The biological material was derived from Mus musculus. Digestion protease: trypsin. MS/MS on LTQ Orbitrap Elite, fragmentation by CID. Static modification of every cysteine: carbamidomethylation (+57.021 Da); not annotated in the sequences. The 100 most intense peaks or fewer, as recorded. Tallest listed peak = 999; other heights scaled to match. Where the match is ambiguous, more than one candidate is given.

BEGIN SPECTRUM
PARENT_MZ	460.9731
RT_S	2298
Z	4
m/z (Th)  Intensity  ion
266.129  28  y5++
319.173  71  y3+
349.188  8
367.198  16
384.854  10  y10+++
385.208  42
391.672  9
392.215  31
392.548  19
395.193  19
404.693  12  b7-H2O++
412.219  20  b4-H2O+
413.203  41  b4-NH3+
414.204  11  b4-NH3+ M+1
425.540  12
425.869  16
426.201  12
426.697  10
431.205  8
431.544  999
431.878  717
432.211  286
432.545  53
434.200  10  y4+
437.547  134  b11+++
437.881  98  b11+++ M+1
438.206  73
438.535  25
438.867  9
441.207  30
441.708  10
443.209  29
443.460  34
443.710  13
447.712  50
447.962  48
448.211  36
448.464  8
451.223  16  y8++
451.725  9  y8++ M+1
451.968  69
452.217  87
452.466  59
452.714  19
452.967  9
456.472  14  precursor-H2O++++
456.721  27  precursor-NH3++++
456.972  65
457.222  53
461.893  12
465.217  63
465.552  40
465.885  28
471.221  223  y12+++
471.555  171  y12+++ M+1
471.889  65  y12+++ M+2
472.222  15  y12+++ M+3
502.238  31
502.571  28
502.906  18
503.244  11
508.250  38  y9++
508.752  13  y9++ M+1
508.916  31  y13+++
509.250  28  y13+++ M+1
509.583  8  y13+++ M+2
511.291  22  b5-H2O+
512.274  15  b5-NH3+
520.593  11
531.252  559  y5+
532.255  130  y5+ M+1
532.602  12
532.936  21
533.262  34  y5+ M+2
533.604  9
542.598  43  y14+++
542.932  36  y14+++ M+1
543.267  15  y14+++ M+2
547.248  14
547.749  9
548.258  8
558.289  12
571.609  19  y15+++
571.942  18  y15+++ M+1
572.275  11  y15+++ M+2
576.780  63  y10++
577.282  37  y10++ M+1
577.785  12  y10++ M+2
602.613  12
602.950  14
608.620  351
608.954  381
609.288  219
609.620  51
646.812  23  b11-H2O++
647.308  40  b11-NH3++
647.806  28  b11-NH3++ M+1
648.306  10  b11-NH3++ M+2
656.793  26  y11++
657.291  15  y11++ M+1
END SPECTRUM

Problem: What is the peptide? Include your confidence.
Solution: QSTIVCHNRVDPN[Deamidated]GSR
Reliability: confident

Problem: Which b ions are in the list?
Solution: b11.